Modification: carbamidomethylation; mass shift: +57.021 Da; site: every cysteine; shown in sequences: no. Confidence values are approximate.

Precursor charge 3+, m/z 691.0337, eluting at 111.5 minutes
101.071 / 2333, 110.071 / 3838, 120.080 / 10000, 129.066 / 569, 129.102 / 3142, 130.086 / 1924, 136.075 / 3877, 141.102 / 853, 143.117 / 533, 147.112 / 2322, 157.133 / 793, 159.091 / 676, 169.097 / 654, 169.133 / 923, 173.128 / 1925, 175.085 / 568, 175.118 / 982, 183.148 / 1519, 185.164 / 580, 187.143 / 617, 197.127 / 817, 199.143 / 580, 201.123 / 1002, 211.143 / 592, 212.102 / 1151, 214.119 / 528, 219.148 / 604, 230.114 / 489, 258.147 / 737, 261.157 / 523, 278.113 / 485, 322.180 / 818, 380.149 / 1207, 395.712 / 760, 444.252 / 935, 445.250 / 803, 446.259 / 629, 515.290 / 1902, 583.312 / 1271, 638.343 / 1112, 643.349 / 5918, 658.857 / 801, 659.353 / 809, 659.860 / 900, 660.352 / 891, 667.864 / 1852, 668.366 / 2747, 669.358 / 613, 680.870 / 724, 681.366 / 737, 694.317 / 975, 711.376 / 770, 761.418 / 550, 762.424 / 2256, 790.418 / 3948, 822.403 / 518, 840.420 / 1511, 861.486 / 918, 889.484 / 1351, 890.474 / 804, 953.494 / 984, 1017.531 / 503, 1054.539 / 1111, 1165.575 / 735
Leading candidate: RSTVAQFVQTLEQHDALK
Chance of being right: 0.99
Also possible: n/a
Modified residues: none; Backbone bonds with an ion: 12 of 17; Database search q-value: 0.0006; From protein: ATP synthase subunit alpha (DASC09_000490, A0AAV5QDC8); Protein positions: 250-267; Order not fixed by the main ion series: R1-V4, D15-L17
Peaks accounted for:
y(1): 147.112
y(4): 446.259
y(5): 583.312
y(6): 711.376
y(7): 840.420
y(8): 953.494
y(9): 1054.539
b(4): 444.252
b(5): 515.290
b(5)++: 258.147
b(6): 643.349
b(6)++: 322.180
b(7): 790.418
b(7)++: 395.712
b(8): 889.484
b(8)++: 445.250
b(9): 1017.531
b(12)++: 680.870
y(1)-H2O: 129.102
y(1)-NH3: 130.086
y(7)-H2O: 822.403
y(10)-NH3: 1165.575
b(4)-NH3++: 214.119
a(7): 762.424
a(8): 861.486
int(TV-CO): 173.128
int(TV): 201.123
int(QT-H2O): 212.102
int(QT): 230.114
Q immonium: 101.071
H immonium: 110.071
F immonium: 120.080
b(12)++ M+1: 681.366

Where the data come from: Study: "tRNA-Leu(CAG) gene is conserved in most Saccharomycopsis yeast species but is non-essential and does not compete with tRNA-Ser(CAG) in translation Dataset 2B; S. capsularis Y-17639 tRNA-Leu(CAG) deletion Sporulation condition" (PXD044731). Sample species: Saccharomycopsis capsularis. Sample details: strain: NRRL Y-17639; genotype: tRNA-Leu(CAG) deletion; material: cells; treatment: sporulation condition; medium: YM agar; time: 24 days at 25 °C. Proteins were subjected to digestion with trypsin. The instrument in this experiment was Q Exactive; ions were fragmented by HCD.